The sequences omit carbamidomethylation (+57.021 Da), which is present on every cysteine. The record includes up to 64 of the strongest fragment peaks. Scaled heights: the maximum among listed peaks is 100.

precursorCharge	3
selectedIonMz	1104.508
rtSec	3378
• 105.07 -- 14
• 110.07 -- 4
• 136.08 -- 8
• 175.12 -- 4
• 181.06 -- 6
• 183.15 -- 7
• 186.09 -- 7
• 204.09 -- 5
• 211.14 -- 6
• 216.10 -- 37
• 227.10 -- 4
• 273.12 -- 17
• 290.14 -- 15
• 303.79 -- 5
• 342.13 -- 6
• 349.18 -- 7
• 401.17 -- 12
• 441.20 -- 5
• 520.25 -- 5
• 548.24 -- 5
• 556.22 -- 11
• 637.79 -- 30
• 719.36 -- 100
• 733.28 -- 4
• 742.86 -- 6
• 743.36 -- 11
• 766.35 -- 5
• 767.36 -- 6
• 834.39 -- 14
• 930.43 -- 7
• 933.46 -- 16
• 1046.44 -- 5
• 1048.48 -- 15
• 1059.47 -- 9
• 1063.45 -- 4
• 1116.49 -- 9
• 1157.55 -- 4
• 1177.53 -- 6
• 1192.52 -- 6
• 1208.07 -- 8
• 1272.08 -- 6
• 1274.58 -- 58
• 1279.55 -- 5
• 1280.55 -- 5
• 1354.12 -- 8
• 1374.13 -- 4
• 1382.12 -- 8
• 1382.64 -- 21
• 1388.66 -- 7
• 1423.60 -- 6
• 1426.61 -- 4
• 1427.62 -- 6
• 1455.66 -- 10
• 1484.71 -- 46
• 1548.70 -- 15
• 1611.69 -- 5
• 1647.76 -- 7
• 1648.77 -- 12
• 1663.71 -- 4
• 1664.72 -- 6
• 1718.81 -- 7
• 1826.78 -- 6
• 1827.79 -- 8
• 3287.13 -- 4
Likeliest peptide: SQGQFGYETSELHQ(deam)AYPLPEDVDPSSVSSR - 0.90
Chemical formula: C143H211N37O54; Calculated mass: 3310.4902 Da; Share of listed intensity explained: 77%; Observed mass: 3310.502 Da
Identified fragments:
- 175.12: y1 +R
- 349.18: y3 +SS
- 719.36: y7
- 834.39: y8 +D
- 933.46: y9 +V
- 1048.48: y10 +D
- 1177.53: y11 +E
- 1274.58: y12 +P
- 637.79: y12^2
- 1484.71: y14 +PL
- 742.86: y14^2
- 1647.76: y15 +Y
- 1718.81: y16 +A
- 1157.55: y21^2
- 1208.07: y22^2 +T
- 1354.12: y24^2 +YE
- 1382.64: y25^2 +G
- 1548.70: y28^2 +GQF
- 216.10: b2 +SQ
- 273.12: b3 +G
- 401.17: b4 +Q
- 548.24: b5 +F
- 1664.72: b15
- 1827.79: b16 +Y
- 1374.13: y25-NH3^2
- 1059.47: b19-NH3^2
- 520.25: a5
- 183.15: internal PL-CO
- 186.09: internal QG
- 211.14: internal PL
- 227.10: internal PE
- 342.13: internal PED
- 441.20: internal PEDV
- 556.22: internal PEDVD
- 110.07: Imm-H
- 136.08: Imm-Y
- 743.36: y14^2 M+1
- 1648.77: y15 M+1

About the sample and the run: The sample was sourced from Actinia fragacea. Experimental condition: extract: SDT buffer protein extract, trypsin digest. Enzymatic digestion was performed using trypsin. Instrument used: Q Exactive HF.